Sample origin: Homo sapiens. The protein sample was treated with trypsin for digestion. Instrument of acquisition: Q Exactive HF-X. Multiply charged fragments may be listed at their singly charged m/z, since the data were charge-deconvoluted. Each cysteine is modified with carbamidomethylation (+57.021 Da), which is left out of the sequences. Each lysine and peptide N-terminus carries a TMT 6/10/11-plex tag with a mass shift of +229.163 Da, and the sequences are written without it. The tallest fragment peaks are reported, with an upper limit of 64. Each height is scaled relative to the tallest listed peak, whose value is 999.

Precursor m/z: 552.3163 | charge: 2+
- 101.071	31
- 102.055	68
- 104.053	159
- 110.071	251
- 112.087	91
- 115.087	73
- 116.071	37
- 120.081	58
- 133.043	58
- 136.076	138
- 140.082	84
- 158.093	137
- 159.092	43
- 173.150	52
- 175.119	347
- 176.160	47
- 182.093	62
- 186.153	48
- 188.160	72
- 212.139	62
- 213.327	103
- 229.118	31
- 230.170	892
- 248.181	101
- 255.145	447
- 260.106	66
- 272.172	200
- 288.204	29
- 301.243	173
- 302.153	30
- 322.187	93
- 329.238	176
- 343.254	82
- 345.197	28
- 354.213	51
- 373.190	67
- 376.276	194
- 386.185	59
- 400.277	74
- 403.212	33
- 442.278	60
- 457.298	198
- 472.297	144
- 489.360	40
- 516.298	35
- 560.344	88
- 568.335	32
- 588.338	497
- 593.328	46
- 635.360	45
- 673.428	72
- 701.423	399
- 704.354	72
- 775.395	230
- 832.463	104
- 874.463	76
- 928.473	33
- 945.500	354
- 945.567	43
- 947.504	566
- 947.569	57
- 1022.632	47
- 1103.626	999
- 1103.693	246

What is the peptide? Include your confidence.
1. VAGMLMPR - 99%

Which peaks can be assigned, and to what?
y1 175.119, y2 272.172, y3 403.212, y4 516.298, y6 704.354, y7 775.395, b1 329.238, b2 400.277, b3 457.298, b4 588.338, b5 701.423, b6 832.463, y1-NH3 158.093, y2-NH3 255.145, y3-NH3 386.185, a1 301.243, a4 560.344, a5 673.428, p 1103.626, int(AGM) 260.106, int(GML) 302.153, int(AGML) 373.190, immonium M 104.053, immonium R-NH3 112.087, intact tag 230.170

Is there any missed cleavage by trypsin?
No, none.

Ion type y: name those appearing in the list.
y1, y2, y3, y4, y6 and y7.

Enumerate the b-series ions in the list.
b1, b2, b3, b4, b5 and b6.

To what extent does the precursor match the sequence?
We calculate m/z 552.3170, so the error is -1.2 ppm.